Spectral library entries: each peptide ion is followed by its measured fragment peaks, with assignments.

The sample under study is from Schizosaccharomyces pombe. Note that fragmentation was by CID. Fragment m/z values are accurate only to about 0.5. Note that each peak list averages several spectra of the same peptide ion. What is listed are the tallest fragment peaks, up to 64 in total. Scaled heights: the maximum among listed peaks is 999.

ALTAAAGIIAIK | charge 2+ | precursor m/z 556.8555
mass:242.20; y:50; assignment:y2-H2O+ / mass:260.20; y:34; assignment:y2+ / mass:331.20; y:84; assignment:y3+
mass:339.20; y:30; assignment:b4-H2O+ / mass:410.20; y:48; assignment:b5-H2O+ / mass:428.30; y:47; assignment:b5+
mass:444.30; y:69; assignment:y4+ / mass:455.80; y:92; assignment:y10-H2O++ / mass:464.80; y:47
mass:481.40; y:86; assignment:b6-H2O+ / mass:490.90; y:37 / mass:494.00; y:44
mass:499.30; y:136; assignment:b6+ / mass:504.40; y:33 / mass:505.40; y:30
mass:512.50; y:41 / mass:519.40; y:29 / mass:521.30; y:88; assignment:y11++
mass:522.40; y:87 / mass:524.00; y:43 / mass:525.70; y:32
mass:529.60; y:71 / mass:530.40; y:37 / mass:535.10; y:33
mass:538.20; y:94; assignment:b7-H2O+ / mass:539.20; y:55 / mass:544.30; y:79
mass:545.30; y:36 / mass:547.80; y:999; assignment:precursor-H2O++ / mass:548.90; y:36
mass:614.50; y:274; assignment:y6+ / mass:637.50; y:55 / mass:651.10; y:30
mass:661.40; y:41 / mass:663.50; y:112 / mass:664.50; y:29
mass:665.50; y:31 / mass:667.50; y:40 / mass:669.60; y:63
mass:670.60; y:40 / mass:685.50; y:147; assignment:y7+ / mass:686.50; y:28; assignment:y7+ 13C
mass:692.40; y:45 / mass:696.40; y:37 / mass:719.90; y:53
mass:720.70; y:63 / mass:728.60; y:41 / mass:733.80; y:29
mass:740.60; y:28 / mass:749.50; y:40 / mass:751.00; y:29
mass:756.50; y:108; assignment:y8+ / mass:764.40; y:33; assignment:b9-H2O+ / mass:782.40; y:97; assignment:b9+
mass:809.40; y:70 / mass:810.30; y:36 / mass:827.30; y:56
mass:843.70; y:54 / mass:853.40; y:68; assignment:b10+ / mass:870.50; y:144
mass:871.60; y:71 / mass:928.60; y:97; assignment:y10+ / mass:948.60; y:41; assignment:b11-H2O+
mass:966.40; y:179; assignment:b11+
Conf.: very high, 99%

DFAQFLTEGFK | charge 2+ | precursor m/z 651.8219
mass:235.10; y:242; assignment:a2+ / mass:263.10; y:233; assignment:b2+ / mass:294.20; y:40; assignment:y2+
mass:316.10; y:40; assignment:b3-H2O+ / mass:334.20; y:187; assignment:b3+ or y3-NH3+ / mass:351.30; y:182; assignment:y3+
mass:462.20; y:160; assignment:b4+ / mass:476.40; y:65 / mass:480.30; y:235; assignment:y4+
mass:485.30; y:44; assignment:y8++ / mass:512.00; y:49 / mass:520.90; y:178; assignment:y9++
mass:563.30; y:68; assignment:y5-H2O+ / mass:574.30; y:32 / mass:581.30; y:534; assignment:y5+
mass:582.30; y:54; assignment:y5+ 13C / mass:587.00; y:42 / mass:591.30; y:38; assignment:b5-H2O+
mass:592.30; y:57; assignment:b5-NH3+ / mass:594.40; y:50; assignment:y10++ / mass:599.40; y:36
mass:607.30; y:42 / mass:609.30; y:286; assignment:b5+ / mass:610.30; y:45; assignment:b5+ 13C
mass:617.20; y:64 / mass:621.00; y:55 / mass:621.80; y:40
mass:625.00; y:98 / mass:630.90; y:90 / mass:633.40; y:199
mass:634.30; y:245 / mass:634.90; y:49 / mass:640.40; y:84
mass:641.50; y:80 / mass:642.80; y:346; assignment:precursor-H2O++ / mass:643.50; y:81
mass:676.40; y:55; assignment:y6-H2O+ / mass:694.40; y:519; assignment:y6+ / mass:695.40; y:68; assignment:y6+ 13C
mass:704.40; y:46; assignment:b6-H2O+ / mass:705.30; y:57; assignment:b6-NH3+ / mass:722.30; y:301; assignment:b6+
mass:723.40; y:48; assignment:b6+ 13C / mass:805.40; y:66; assignment:b7-H2O+ / mass:806.40; y:42
mass:823.40; y:198; assignment:b7+ / mass:824.50; y:45 / mass:834.00; y:52
mass:841.40; y:999; assignment:y7+ / mass:842.50; y:161; assignment:y7+ 13C / mass:934.30; y:86
mass:951.60; y:39 / mass:952.40; y:162; assignment:b8+ / mass:953.30; y:37; assignment:b8+ 13C
mass:969.50; y:400; assignment:y8+ / mass:970.50; y:68; assignment:y8+ 13C / mass:1009.40; y:71; assignment:b9+
mass:1023.50; y:45; assignment:y9-NH3+ / mass:1040.50; y:441; assignment:y9+ / mass:1041.50; y:80; assignment:y9+ 13C
mass:1138.40; y:113 / mass:1139.40; y:43 / mass:1156.40; y:343; assignment:b10+
mass:1157.40; y:104; assignment:b10+ 13C
Conf.: very high, 99%

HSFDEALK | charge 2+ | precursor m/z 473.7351
mass:176.30; y:14 / mass:195.20; y:15 / mass:225.10; y:30; assignment:b2+
mass:291.90; y:11 / mass:301.10; y:19 / mass:331.30; y:32; assignment:y3+
mass:352.50; y:17 / mass:356.20; y:13 / mass:377.40; y:12
mass:380.70; y:38 / mass:413.30; y:10 / mass:421.30; y:12
mass:422.50; y:12 / mass:426.50; y:15 / mass:437.00; y:11
mass:438.00; y:17 / mass:438.30; y:12 / mass:439.00; y:29
mass:441.70; y:19 / mass:442.40; y:14 / mass:445.00; y:16
mass:446.40; y:13 / mass:447.60; y:16 / mass:450.70; y:24
mass:451.80; y:21 / mass:453.00; y:89 / mass:454.20; y:16
mass:455.30; y:64 / mass:456.20; y:113 / mass:457.20; y:40
mass:459.40; y:14 / mass:460.30; y:79; assignment:y4+ / mass:461.50; y:40
mass:463.20; y:26 / mass:464.60; y:999; assignment:precursor-H2O++ / mass:465.30; y:286
mass:480.60; y:16 / mass:483.30; y:17 / mass:487.20; y:42; assignment:b4+
mass:496.40; y:23 / mass:576.40; y:13 / mass:579.80; y:23
mass:595.50; y:11 / mass:598.20; y:35; assignment:b5-H2O+ / mass:615.40; y:17
mass:616.10; y:26; assignment:b5+ / mass:622.10; y:11 / mass:647.50; y:31
mass:650.90; y:10 / mass:652.20; y:23 / mass:669.20; y:33; assignment:b6-H2O+
mass:670.20; y:11; assignment:b6-H2O+ 13C / mass:687.30; y:19 / mass:703.50; y:23
mass:722.40; y:99; assignment:y6+ / mass:723.30; y:15; assignment:y6+ 13C / mass:776.60; y:68
mass:782.40; y:36; assignment:b7-H2O+ / mass:783.50; y:12; assignment:b7-H2O+ 13C / mass:800.20; y:41
mass:801.40; y:12 / mass:809.40; y:96; assignment:y7+ / mass:810.50; y:40; assignment:y7+ 13C
mass:819.30; y:31
Conf.: very high, 99%

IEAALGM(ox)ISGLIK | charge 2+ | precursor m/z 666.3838
mass:243.10; y:67 / mass:314.20; y:64; assignment:b3+ / mass:341.30; y:86
mass:385.20; y:128; assignment:b4+ / mass:430.40; y:215; assignment:y4+ / mass:453.50; y:60
mass:470.30; y:64; assignment:a5+ / mass:498.30; y:136; assignment:b5+ / mass:501.30; y:94
mass:517.40; y:154; assignment:y5+ / mass:545.40; y:133; assignment:y11++ / mass:550.30; y:74
mass:569.90; y:122 / mass:581.90; y:64 / mass:590.80; y:78
mass:593.10; y:68 / mass:610.40; y:71 / mass:613.00; y:127
mass:622.00; y:71 / mass:630.40; y:174; assignment:y6+ / mass:631.40; y:83; assignment:y6+ 13C
mass:634.60; y:92 / mass:635.10; y:78 / mass:636.30; y:91
mass:638.30; y:64 / mass:639.30; y:375 / mass:641.50; y:65
mass:643.20; y:112 / mass:645.10; y:110 / mass:648.30; y:290
mass:649.10; y:162 / mass:649.90; y:62 / mass:652.50; y:103
mass:653.30; y:106 / mass:654.80; y:162 / mass:655.80; y:85
mass:656.90; y:329; assignment:precursor-H2O++ / mass:657.80; y:146 / mass:702.50; y:61; assignment:b7+
mass:750.40; y:147 / mass:777.40; y:143; assignment:y7+ / mass:780.90; y:106
mass:803.30; y:67 / mass:815.50; y:106; assignment:b8+ / mass:825.20; y:67
mass:834.40; y:999; assignment:y8+ / mass:835.60; y:200; assignment:y8+ 13C / mass:854.60; y:85
mass:876.00; y:81 / mass:878.40; y:252 / mass:884.40; y:86; assignment:b9-H2O+
mass:885.70; y:62 / mass:902.50; y:156; assignment:b9+ / mass:931.90; y:107
mass:947.50; y:308; assignment:y9+ / mass:948.60; y:98; assignment:y9+ 13C / mass:991.60; y:162
mass:1018.50; y:146; assignment:y10+ / mass:1072.60; y:99; assignment:b11+ / mass:1089.70; y:240; assignment:y11+
mass:1090.60; y:69; assignment:y11+ 13C / mass:1104.60; y:62 / mass:1185.50; y:300; assignment:b12+
mass:1186.50; y:122; assignment:b12+ 13C
Conf.: very high, 99%

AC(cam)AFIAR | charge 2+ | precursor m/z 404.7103
mass:167.00; y:46 / mass:175.10; y:57; assignment:y1+ / mass:204.20; y:36
mass:212.10; y:93 / mass:215.10; y:182 / mass:219.20; y:31
mass:226.20; y:33 / mass:232.00; y:220; assignment:b2+ / mass:246.20; y:74; assignment:y2+
mass:247.10; y:39 / mass:249.20; y:104 / mass:257.30; y:44
mass:258.00; y:32 / mass:273.20; y:44 / mass:275.10; y:38; assignment:a3+
mass:277.20; y:40 / mass:283.30; y:34 / mass:288.20; y:36
mass:289.40; y:62 / mass:290.10; y:36 / mass:302.70; y:60
mass:303.00; y:188; assignment:b3+ / mass:307.00; y:38 / mass:316.30; y:37
mass:322.80; y:39 / mass:331.90; y:70 / mass:338.30; y:57
mass:347.60; y:50 / mass:359.10; y:183; assignment:y3+ / mass:361.30; y:62
mass:365.60; y:31 / mass:369.20; y:137; assignment:y6++ / mass:370.00; y:36
mass:371.30; y:37 / mass:372.00; y:41 / mass:373.20; y:82
mass:374.20; y:47 / mass:375.10; y:38 / mass:378.00; y:76
mass:381.10; y:41 / mass:422.10; y:35 / mass:450.30; y:35
mass:468.50; y:35 / mass:475.60; y:32 / mass:489.30; y:86; assignment:y4-NH3+
mass:493.40; y:44 / mass:499.20; y:53 / mass:500.30; y:50
mass:506.40; y:438; assignment:y4+ / mass:507.40; y:55; assignment:y4+ 13C / mass:522.40; y:58
mass:524.30; y:41 / mass:531.40; y:51 / mass:532.40; y:139
mass:533.30; y:53 / mass:535.20; y:66 / mass:561.30; y:90
mass:562.30; y:68 / mass:563.30; y:38 / mass:565.40; y:52
mass:577.30; y:999; assignment:y5+ / mass:578.40; y:118; assignment:y5+ 13C / mass:582.20; y:37
mass:662.30; y:41
Conf.: very high, 99%

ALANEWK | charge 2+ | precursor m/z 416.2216
mass:129.10; y:14 / mass:147.10; y:17 / mass:157.20; y:127; assignment:a2+
mass:158.00; y:13 / mass:175.10; y:32 / mass:185.10; y:139; assignment:b2+
mass:186.10; y:23 / mass:204.20; y:45 / mass:216.10; y:94
mass:223.20; y:16 / mass:242.20; y:19 / mass:251.20; y:21
mass:254.20; y:105 / mass:256.10; y:24; assignment:b3+ / mass:271.20; y:64
mass:288.30; y:13 / mass:308.00; y:95 / mass:311.00; y:16
mass:327.10; y:15 / mass:328.00; y:19 / mass:329.00; y:18
mass:330.90; y:20 / mass:333.30; y:72; assignment:y2+ / mass:367.80; y:13
mass:371.10; y:13 / mass:378.10; y:13 / mass:380.60; y:62
mass:381.20; y:60 / mass:383.30; y:14 / mass:384.70; y:18
mass:385.40; y:27 / mass:389.10; y:18 / mass:389.80; y:18
mass:393.40; y:23 / mass:394.40; y:17 / mass:397.40; y:43
mass:398.40; y:100 / mass:399.20; y:26 / mass:400.60; y:24
mass:402.40; y:17 / mass:403.30; y:14 / mass:406.50; y:158
mass:407.40; y:151 / mass:408.30; y:46 / mass:409.40; y:33
mass:462.30; y:14 / mass:482.10; y:20 / mass:484.20; y:15
mass:499.20; y:45; assignment:b5+ / mass:506.20; y:36 / mass:516.60; y:18
mass:518.30; y:16 / mass:524.30; y:234 / mass:525.30; y:22
mass:547.40; y:21 / mass:561.10; y:144 / mass:562.10; y:14
mass:576.30; y:102; assignment:y4+ / mass:577.30; y:16; assignment:y4+ 13C / mass:630.40; y:14
mass:647.20; y:999; assignment:y5+ / mass:648.30; y:184; assignment:y5+ 13C / mass:668.30; y:19
mass:685.30; y:16
Conf.: very high, 99%